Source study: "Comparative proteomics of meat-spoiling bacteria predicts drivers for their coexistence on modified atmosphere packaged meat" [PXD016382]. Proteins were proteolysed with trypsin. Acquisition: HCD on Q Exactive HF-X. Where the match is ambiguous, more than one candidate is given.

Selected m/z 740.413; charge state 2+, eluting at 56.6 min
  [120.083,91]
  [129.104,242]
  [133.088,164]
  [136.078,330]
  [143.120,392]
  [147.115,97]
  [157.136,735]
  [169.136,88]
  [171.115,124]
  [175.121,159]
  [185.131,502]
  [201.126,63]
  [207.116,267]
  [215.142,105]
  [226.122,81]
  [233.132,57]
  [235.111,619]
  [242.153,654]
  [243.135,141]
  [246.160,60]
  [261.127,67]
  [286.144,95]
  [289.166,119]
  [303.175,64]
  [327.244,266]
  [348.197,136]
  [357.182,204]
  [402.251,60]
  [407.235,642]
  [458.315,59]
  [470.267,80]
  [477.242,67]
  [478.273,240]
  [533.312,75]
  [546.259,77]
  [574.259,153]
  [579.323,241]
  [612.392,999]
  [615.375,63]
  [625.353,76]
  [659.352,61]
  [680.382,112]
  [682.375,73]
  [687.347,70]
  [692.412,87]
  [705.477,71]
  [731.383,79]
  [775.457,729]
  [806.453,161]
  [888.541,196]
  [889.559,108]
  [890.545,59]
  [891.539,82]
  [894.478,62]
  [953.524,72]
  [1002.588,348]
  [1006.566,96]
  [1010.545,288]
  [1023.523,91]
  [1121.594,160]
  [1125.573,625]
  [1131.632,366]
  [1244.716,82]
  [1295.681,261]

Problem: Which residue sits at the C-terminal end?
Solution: Lysine (K)

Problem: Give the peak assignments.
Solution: 147.115 [y1 +K], 407.235 [y3 +PY], 478.273 [y4 +A], 579.323 [y5 +T], 692.412 [y6 +I], 806.453 [y7 +N], 953.524 [y8 +F], 1010.545 [y9 +G], 1125.573 [y10 +D], 1295.681 [y12 +GI], 185.131 [b2 +AL], 242.153 [b3 +G], 470.267 [b5 +ID], 129.104 [y1-H2O], 157.136 [a2], 286.144 [int. GID], 120.083 [imm(F)], 136.078 [imm(Y)]

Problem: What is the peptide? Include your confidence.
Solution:
1) ALGIDGFNITAPYK (90%)

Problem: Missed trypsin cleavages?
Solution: The peptide contains none.